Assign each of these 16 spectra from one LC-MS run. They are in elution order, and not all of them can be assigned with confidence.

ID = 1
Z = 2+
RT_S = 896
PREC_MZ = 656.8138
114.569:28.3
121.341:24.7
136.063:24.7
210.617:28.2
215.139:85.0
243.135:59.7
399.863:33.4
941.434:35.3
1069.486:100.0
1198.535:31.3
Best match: no confident match

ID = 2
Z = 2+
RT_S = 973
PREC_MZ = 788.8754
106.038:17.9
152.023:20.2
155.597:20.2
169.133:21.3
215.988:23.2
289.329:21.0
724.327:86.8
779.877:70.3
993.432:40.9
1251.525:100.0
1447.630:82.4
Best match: KPVEEYANC[Methylthio]HLAR isolated at M+1 0.85
Peaks accounted for: y10 (1251.525), y12++ (724.327), y12 (1447.630), y8 (993.432)

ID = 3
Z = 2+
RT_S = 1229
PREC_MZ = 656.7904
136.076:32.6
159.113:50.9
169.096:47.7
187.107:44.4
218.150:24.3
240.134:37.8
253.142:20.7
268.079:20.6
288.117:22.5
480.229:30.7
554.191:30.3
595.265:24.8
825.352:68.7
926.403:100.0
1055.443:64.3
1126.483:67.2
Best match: VSAETTEDC[Methylthio]IAK 0.99
Peaks accounted for: y8 (926.403), y7 (825.352), y10 (1126.483), y9 (1055.443), a2 (159.113), b2-H2O (169.096), b2 (187.107), b3-H2O (240.134), y4 (480.229), y5 (595.265), y2 (218.150)

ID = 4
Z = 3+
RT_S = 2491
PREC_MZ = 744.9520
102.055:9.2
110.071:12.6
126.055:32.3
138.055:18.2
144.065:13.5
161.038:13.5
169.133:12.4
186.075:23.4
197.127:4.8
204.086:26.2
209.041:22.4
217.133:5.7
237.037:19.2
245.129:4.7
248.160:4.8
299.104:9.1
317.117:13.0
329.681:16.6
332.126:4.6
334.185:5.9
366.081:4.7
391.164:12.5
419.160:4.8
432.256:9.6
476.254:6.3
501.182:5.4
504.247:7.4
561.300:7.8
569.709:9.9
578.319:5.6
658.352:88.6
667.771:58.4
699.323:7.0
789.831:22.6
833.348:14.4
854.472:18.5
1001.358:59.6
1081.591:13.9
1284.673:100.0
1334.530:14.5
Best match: SC[Methylthio]ESNSPFPVHPGTAEC[Methylthio]C[Methylthio]TK isolated at M+1 0.90
Peaks accounted for: y9 (1001.358), y12++ (667.771), y14++ (789.831), a2 (209.041), b2 (237.037), y12 (1334.530), y15++ (833.348), imm. H (110.071), y10++ (569.709), imm. E (102.055), internal PVH (334.185), y9++ (501.182), y2 (248.160), b3 (366.081)

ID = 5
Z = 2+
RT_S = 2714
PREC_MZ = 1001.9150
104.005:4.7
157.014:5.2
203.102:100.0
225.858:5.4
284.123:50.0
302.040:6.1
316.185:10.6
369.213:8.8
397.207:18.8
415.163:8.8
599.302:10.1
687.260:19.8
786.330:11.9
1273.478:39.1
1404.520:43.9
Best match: SHC[Methylthio]IAEVENDEMPADLPS 0.90
Peaks accounted for: y2 (203.102), internal PAD (284.123), b12 (1404.520), b11 (1273.478), b6 (687.260), internal PADL (397.207), b7 (786.330), y3 (316.185), y6 (599.302), internal MPAD (415.163)

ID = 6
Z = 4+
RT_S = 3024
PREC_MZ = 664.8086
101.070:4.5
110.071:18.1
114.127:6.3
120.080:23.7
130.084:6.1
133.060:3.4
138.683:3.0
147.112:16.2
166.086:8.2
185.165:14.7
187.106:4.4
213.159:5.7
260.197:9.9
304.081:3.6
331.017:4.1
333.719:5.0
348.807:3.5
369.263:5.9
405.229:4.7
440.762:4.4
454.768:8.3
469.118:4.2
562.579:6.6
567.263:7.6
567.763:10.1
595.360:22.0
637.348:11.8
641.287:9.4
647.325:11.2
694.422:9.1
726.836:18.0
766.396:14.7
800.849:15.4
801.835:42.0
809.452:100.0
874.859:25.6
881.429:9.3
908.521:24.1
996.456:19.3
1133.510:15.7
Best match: LVRPEVDVM[Oxidation]C[Methylthio]TAFHDN[Deamidated]EETFLK 0.99
Peaks accounted for: b7 (809.452), y14++ (874.859), b8 (908.521), imm. F (120.080), b5 (595.360), y8 (996.456), imm. H (110.071), y12++ (726.836), y1 (147.112), y9 (1133.510), a2 (185.165), y6 (766.396), y5 (637.348), y9++ iso1 (567.763), y2 (260.197), y7 (881.429), b6 (694.422), b8++ (454.768), y9++ (567.263), y1-NH3 (130.084), b3 (369.263), b2 (213.159), b7++ (405.229)

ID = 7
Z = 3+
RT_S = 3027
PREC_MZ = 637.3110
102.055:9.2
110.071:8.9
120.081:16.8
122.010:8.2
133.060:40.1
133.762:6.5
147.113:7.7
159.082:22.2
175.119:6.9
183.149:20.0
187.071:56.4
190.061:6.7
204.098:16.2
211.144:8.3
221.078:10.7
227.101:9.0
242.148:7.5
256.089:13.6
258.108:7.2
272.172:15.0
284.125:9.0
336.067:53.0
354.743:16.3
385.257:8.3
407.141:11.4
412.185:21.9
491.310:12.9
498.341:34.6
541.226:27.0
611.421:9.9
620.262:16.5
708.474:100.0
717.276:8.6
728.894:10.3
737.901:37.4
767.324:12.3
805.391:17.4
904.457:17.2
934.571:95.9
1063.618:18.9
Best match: GEC[Methylthio]VPGEQEPEPILIPR isolated at M+1 0.99
Peaks accounted for: y6 (708.474), y8 (934.571), b2 (187.071), b3 (336.067), y13++ (737.901), y4 (498.341), internal PGEQE (541.226), internal PGEQ (412.185), internal PI-CO (183.149), y9 (1063.618), y6++ (354.743), y2 (272.172), y13-H2O++ (728.894), y5 (611.421), imm. E (102.055), internal PGE (284.125), internal EP (227.101), y3 (385.257), internal PI (211.144), internal EQ (258.108), y1 (175.119)

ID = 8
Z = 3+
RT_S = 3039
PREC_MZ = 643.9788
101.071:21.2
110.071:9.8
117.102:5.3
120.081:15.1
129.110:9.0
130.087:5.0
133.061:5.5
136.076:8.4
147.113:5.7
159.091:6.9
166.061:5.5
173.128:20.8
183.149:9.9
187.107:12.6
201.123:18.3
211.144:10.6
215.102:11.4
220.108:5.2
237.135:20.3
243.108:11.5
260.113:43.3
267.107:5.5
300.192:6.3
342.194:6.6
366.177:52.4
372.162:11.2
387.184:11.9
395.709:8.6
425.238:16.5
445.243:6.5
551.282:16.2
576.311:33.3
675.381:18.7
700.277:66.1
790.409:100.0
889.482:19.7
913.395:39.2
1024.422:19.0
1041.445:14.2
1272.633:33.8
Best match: VHEPLVDVQNVC[Methylthio]FQEK 0.99
Peaks accounted for: b7 (790.409), y5 (700.277), b3 (366.177), y7 (913.395), b5 (576.311), imm. Q (101.071), b2 (237.135), b8 (889.482), y8-NH3 (1024.422), b6 (675.381), internal PLVD (425.238), y4 (551.282), imm. F (120.081), y8 (1041.445), internal VD-CO (187.107), y3-NH3 (387.184), internal QN (243.108), internal VD (215.102), internal PL (211.144), internal PL-CO (183.149), imm. H (110.071), b7++ (395.709), b8++ (445.243), y1 (147.113), internal HE (267.107), y1-NH3 (130.087)

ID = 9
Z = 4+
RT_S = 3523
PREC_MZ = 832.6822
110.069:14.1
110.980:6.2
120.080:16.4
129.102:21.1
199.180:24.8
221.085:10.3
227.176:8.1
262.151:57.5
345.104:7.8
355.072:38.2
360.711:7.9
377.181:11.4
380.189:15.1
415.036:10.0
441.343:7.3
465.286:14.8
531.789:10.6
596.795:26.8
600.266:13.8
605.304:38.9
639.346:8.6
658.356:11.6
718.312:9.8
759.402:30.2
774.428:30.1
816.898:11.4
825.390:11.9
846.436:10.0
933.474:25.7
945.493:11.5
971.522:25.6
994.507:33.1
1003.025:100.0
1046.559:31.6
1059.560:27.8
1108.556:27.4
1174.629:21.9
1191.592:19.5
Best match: IITHPNFNGNTLDNDIM[Oxidation]LIKLSSPATLN[Deamidated]SR isolated at M+1 0.90
Peaks accounted for: y18++ (1003.025), y2 (262.151), b11++ (605.304), b9 (994.507), y10 (1046.559), y7 (759.402), y14++ (774.428), y19++ (1059.560), b10 (1108.556), b11-NH3++ (596.795), y9 (933.474), a2 (199.180), y11 (1174.629), b11-H2O (1191.592), imm. F (120.080), b4 (465.286), imm. H (110.069), b15-NH3++ (825.390), b6-H2O (658.356), y17++ (945.493), y3 (377.181), y8 (846.436), b2 (227.176), internal DND (345.104)

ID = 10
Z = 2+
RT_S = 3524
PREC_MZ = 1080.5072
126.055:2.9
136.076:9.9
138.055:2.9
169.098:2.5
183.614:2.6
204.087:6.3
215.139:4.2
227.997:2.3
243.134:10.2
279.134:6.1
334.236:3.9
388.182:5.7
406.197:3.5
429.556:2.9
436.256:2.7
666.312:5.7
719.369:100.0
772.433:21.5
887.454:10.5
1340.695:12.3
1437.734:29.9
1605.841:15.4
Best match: EIYC[Methylthio]PAPPQIDN[Deamidated]GIIQGER 0.90
Peaks accounted for: y13++ (719.369), y13 (1437.734), y7 (772.433), y15 (1605.841), y12 (1340.695), y8 (887.454), b2 (243.134), imm. Y (136.076), b3-H2O (388.182), internal PPQIDN[Deamidated] (666.312), a2 (215.139), b3 (406.197), internal PPQI (436.256), internal PA (169.098)

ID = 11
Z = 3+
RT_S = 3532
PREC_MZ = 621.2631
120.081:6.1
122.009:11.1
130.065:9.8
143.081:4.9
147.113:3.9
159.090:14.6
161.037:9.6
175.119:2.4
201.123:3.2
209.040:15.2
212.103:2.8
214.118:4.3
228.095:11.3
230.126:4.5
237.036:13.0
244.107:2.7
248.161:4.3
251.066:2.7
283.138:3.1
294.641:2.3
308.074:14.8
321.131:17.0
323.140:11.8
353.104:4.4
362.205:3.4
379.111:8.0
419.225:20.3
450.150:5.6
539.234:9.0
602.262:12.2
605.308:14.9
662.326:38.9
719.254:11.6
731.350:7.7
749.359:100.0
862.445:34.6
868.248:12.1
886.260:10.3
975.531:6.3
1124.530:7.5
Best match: SC[Methylthio]AAAGTEC[Methylthio]LISGWGNTK isolated at M+1 0.99
Peaks accounted for: y7 (749.359), y6 (662.326), y8 (862.445), y4 (419.225), a2 (209.040), y5 (605.308), b3 (308.074), imm. W (159.090), b2 (237.036), b9-H2O (868.248), b8-H2O (719.254), b9 (886.260), b4 (379.111), y7-H2O (731.350), y10 (1124.530), y9 (975.531), b5 (450.150), internal AA (143.081), internal AAA (214.118), y2 (248.161), y1 (147.113), y3 (362.205), internal IS (201.123), internal GW (244.107), y5-NH3++ (294.641)

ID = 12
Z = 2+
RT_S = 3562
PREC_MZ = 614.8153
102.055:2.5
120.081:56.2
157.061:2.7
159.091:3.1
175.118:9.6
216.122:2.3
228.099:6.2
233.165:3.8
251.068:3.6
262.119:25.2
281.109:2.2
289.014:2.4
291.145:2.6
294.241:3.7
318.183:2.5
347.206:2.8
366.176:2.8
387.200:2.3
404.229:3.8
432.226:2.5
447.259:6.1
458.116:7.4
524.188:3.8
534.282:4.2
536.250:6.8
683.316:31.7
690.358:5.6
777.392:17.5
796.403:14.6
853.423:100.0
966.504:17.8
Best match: unassigned

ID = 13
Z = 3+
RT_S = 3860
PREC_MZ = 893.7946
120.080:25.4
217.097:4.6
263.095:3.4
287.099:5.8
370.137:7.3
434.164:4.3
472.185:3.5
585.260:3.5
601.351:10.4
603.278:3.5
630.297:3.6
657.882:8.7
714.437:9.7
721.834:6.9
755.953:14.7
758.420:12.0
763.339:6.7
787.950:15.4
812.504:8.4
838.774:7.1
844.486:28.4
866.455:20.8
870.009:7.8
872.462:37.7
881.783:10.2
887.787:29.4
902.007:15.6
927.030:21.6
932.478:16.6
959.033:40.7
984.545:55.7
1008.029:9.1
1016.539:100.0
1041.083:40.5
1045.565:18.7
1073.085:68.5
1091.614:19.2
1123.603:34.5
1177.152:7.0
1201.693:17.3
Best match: no reliable match

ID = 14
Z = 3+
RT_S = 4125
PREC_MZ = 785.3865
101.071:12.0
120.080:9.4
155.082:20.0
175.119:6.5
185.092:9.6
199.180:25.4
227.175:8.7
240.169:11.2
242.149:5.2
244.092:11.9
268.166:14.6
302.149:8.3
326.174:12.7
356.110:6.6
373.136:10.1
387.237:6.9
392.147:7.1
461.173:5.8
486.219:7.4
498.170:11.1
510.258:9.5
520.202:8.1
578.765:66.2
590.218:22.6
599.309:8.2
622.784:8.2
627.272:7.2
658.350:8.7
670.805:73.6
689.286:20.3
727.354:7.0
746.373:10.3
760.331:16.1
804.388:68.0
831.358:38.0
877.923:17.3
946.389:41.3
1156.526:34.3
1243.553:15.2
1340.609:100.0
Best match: LLQDEFPGIPSPLDAAVEC[Methylthio]HR isolated at M+1 0.99
Peaks accounted for: y12 (1340.609), y12++ (670.805), y15++ (804.388), y10++ (578.765), y8 (946.389), y7 (831.358), y10 (1156.526), a2 (199.180), y4 (590.218), y5 (689.286), internal PG (155.082), y16++ (877.923), y6 (760.331), y11 (1243.553), internal PGI (268.166), internal PLD (326.174), imm. Q (101.071), internal QD (244.092), b6 (746.373), internal QDE (373.136), internal PS (185.092), internal PSPLD (510.258), imm. F (120.080), b2 (227.175), internal FPG (302.149), b5 (599.309), internal QDEF (520.202), internal LQDE (486.219), internal DEF (392.147), y13++ (727.354), y1 (175.119), y3 (461.173), internal LQ (242.149)

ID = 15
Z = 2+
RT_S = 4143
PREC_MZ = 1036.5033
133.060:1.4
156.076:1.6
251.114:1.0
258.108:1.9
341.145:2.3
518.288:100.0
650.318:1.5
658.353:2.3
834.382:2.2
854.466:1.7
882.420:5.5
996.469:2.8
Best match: unassigned

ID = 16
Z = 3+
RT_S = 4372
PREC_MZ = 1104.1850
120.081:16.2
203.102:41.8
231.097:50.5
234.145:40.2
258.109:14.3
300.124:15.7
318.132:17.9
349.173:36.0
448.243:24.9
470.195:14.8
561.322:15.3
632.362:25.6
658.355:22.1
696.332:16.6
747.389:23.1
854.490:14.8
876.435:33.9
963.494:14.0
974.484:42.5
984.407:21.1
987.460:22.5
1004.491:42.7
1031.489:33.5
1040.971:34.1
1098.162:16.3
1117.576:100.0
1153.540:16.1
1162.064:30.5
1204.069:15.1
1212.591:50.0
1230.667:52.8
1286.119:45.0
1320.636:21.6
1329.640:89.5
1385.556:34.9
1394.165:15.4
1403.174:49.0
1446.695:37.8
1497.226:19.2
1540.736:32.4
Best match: unidentified

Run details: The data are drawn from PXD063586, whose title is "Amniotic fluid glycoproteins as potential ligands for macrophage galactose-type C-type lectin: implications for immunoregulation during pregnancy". The sample was sourced from Homo sapiens. The study tests whether human amniotic fluid glycoproteins bind the macrophage galactose-type C-type lectin (MGL, CLEC10A), a possible immunoregulatory route during pregnancy. Amniotic fluid proteins were isolated by MGL pull-down and by the GalNAc-binding lectins WFL and VVL, and identified by LC-MS/MS. MGL-isolated proteins were also separated by gel into fractions. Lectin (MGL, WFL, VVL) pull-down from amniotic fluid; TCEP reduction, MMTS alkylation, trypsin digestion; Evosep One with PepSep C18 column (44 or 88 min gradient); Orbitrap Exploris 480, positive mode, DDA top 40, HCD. Recorded for this sample: material: amniotic fluid. The peptides come from proteins digested with trypsin. The mass spectrometer used for acquisition was Orbitrap Exploris 480.